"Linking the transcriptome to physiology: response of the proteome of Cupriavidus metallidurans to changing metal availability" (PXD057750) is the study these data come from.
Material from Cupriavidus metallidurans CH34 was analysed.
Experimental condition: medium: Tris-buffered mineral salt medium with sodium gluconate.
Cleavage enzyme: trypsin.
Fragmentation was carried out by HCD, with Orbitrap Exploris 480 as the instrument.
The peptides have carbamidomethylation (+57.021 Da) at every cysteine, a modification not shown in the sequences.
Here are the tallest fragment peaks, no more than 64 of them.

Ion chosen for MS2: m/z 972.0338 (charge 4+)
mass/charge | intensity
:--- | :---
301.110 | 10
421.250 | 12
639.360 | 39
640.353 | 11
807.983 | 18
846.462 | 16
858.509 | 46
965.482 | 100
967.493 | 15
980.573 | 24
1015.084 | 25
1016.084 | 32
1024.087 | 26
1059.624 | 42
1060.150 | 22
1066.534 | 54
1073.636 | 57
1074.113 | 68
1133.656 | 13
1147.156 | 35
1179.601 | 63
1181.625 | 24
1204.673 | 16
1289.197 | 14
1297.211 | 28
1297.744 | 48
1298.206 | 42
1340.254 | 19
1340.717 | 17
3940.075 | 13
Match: RPLILLTSRPPQLETPFSVFNEGILTPNDAFFVR [90%]
PTMs: none
Precursor error: +1.9 ppm
Intensity explained: 49%
Bonds covered: 11 of 33
Measured neutral mass: 3884.106 Da
Fragment matches: y8+ 965.482, y10+ 1179.601, y9+ 1066.534, b15++ 858.509, y5+ 639.360, b20++ 1147.156, b23++ 1297.211, b18++ 1024.087, b18-H2O++ 1015.084, b17++ 980.573, b14++ 807.983, y3+ 421.250